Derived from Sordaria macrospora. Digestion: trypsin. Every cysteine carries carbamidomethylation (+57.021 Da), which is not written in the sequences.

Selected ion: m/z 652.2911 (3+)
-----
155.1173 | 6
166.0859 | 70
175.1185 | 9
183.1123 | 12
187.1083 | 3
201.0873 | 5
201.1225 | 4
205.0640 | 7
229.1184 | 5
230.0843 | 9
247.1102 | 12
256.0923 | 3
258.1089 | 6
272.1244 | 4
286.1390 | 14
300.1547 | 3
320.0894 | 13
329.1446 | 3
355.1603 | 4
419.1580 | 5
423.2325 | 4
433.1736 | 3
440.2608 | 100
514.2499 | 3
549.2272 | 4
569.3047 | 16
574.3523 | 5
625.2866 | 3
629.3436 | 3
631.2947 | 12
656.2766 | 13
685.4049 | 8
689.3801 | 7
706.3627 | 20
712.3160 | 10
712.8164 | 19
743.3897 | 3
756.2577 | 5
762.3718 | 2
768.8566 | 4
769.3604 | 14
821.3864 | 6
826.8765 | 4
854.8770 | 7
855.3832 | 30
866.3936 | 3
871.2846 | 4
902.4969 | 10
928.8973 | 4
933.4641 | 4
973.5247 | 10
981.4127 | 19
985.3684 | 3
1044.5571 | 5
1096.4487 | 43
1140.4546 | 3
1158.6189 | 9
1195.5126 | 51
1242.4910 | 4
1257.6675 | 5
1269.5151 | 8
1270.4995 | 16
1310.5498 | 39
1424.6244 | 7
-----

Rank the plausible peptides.
VM[Oxidation]GDLLDVDCDHEPPAR, probability 0.99

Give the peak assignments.
440.2608 is y4, 1195.5126 is y10, 1096.4487 is y9, 1310.5498 is y11, 706.3627 is y6, 981.4127 is y8, 569.3047 is y5, 286.1390 is GDL internal, 320.0894 is M[Oxidation]GD internal, 183.1123 is b2-CH4SO, 247.1102 is b2, 712.3160 is y12^2, 175.1185 is y1, 205.0640 is M[Oxidation]G internal, 854.8770 is y15^2, 821.3864 is y7, 229.1184 is DL internal, 419.1580 is b4, 201.1225 is DL-CO internal, 355.1603 is b4-CH4SO, 423.2325 is y4-NH3, 768.8566 is y13^2, 433.1736 is M[Oxidation]GDL internal

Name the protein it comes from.
DNA mismatch repair protein HSM3 N-terminal domain-containing protein (SMACR_09050, A0A8S8ZKG2), residues 156 to 172.